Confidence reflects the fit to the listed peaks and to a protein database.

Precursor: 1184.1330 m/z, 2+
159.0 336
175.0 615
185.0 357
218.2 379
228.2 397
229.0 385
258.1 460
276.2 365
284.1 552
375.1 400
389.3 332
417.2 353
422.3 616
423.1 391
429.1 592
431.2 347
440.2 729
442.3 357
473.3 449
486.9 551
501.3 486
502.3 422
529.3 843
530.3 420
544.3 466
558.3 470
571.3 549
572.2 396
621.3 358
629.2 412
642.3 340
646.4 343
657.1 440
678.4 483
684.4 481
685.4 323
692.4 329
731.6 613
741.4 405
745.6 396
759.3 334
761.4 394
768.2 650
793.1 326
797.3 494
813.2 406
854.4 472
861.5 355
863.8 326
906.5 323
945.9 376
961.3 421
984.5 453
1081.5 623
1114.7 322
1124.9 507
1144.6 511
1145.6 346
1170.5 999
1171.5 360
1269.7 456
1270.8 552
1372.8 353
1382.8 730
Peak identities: 1170.5 (y11) | 1382.8 (y13) | 768.2 (y7) | 175.0 (y1) | 501.3 (y4) | 854.4 (b9-H2O or y16^2+) | 258.1 (b3) | 1269.7 (y12) | 984.5 (y9) | 741.4 (b8-H2O) | 276.2 (y2) | 1171.5 (y11 isotope) | 642.3 (b7-H2O) | 759.3 (b8) | 389.3 (b4)
Best hit: GLSMVDGVLLLVDASEGPLPQTR [99%]
Modifications: none; Calculated mass: 2366.2515 Da; Precursor mass error: -0.0 ppm; Intensity explained: 26%; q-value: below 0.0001; Protein: Large ribosomal subunit assembly factor BipA (typA, I7G6X1); Residues: 96-118; Taxon: Mycolicibacterium smegmatis; Neutral mass: 2366.251 Da; Order taken from the database: G1-S3, V5-V8, D13-A14, S15-E16, G17-L19, P20-Q21

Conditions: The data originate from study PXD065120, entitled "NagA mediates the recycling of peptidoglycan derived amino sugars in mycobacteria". The sample material stems from Mycolicibacterium smegmatis. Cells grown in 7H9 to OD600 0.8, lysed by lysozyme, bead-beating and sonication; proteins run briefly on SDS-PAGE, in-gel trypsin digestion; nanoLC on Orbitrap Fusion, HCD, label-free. Enzyme used for proteolysis: trypsin. Note that the instrument was Orbitrap Fusion. Fragments were measured at unit resolution, so match them within 0.5 m/z.